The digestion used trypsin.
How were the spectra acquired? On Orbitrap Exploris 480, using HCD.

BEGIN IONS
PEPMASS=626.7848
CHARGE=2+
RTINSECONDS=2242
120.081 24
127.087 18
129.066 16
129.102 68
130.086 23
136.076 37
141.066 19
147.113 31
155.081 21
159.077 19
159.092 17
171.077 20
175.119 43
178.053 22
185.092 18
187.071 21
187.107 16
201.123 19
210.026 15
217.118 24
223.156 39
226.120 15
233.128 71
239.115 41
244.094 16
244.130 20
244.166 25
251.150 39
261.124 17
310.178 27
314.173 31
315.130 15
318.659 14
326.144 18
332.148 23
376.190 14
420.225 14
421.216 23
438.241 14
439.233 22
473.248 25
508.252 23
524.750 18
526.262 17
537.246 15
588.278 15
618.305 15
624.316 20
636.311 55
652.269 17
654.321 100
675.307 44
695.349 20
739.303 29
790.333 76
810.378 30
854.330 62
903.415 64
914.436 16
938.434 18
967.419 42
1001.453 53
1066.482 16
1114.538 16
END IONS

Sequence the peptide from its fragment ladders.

The precursor sits at m/z 626.7848 with charge 2+, so the neutral mass is 1251.555 Da.

y fragments, read from the C-terminus, starting with one water and one proton (19.018):
y1 147.113: +128.095 = K
y2 310.178: +163.065 = Y
y3 438.241: +128.063 = Q
y4 624.316: +186.075 = W
y5 695.349: +71.033 = A
y6 810.378: +115.029 = D
y7 938.434: +128.056 = Q
y8 1066.482: +128.048 = Q
From the last y ion to the intact peptide (MH+): 186.08 = a gap consistent with W, or A + D, or E + G

Starting from a proton (1.007), the b series reads from the N-terminus:
b? 187.071: +186.064 = a gap consistent with W, or A + D, or E + G
b? 315.130: +128.059 = Q

Sequence with mass gaps: {186.064}QQDAWQYK.

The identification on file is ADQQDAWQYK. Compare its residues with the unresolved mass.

- AD: calculated 186.064, observed 186.064
Total: 1251.552 Da calculated, 1251.555 Da from the precursor.

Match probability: 99%
Fragment annotation:
147.113	y1
310.178	y2
438.241	y3
624.316	y4
695.349	y5
810.378	y6
938.434	y7
1066.482	y8
187.071	b2
315.130	b3
129.102	y1-H2O
130.086	y1-NH3
420.225	y3-H2O
421.216	y3-NH3
524.750	y8-H2O++
159.077	a2
136.076	Imm-Y
159.092	Imm-W
Likely interfering peptide: THSLSQPYLDSDM(+15.99)QSR/3 at m/z 627.62, with y1 175.119, b2 239.115, b3 326.144, b4 439.233, b5 526.262, y4 537.246, y5 652.269, b6 654.321, y6 739.303, y7 854.330, b8 914.436, y8 967.419